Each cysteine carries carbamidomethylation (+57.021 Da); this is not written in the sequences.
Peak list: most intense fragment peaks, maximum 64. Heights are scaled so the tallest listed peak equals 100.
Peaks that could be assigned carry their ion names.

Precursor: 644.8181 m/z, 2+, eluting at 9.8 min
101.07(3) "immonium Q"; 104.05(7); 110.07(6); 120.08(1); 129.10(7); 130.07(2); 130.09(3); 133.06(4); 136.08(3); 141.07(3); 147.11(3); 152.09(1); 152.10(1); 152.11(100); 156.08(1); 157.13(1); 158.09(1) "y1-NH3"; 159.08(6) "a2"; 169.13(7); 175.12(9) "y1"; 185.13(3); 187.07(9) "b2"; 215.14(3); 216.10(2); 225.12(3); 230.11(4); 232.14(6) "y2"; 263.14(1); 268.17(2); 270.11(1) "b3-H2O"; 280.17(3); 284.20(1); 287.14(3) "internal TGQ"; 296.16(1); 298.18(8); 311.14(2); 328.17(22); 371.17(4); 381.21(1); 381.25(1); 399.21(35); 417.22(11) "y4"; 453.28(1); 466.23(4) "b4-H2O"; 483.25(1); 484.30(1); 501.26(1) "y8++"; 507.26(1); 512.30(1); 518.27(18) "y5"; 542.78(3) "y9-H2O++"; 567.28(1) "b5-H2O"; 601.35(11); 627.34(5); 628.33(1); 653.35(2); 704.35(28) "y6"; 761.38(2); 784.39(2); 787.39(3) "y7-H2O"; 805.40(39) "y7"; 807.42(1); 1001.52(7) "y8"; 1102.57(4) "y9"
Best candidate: GETK[Crotonyl]TWTGQGR (confidence 0.90)
Chemical formula: C55H85N17O19 | Precursor mass error: +0.7 ppm | Cleavages seen: 8 of 10 | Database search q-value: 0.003 | Neutral mass: 1287.622 Da | Residues whose order the peaks leave open: G1-E2, G8-Q9

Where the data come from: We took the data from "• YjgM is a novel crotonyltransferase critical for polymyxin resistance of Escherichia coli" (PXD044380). Sample: Escherichia coli. Whole-cell protein digested with trypsin; crotonyl-lysine peptides enriched with anti-crotonyl resin; nanoLC on a 15 cm C18 column with a 40 min gradient; NSI Q Exactive Plus MS/MS. Experimental condition: material: whole-cell protein; genotype: wild type; extract: crotonyl-lysine peptide enrichment. Protease: trypsin. The technique used to fragment the peptides was HCD.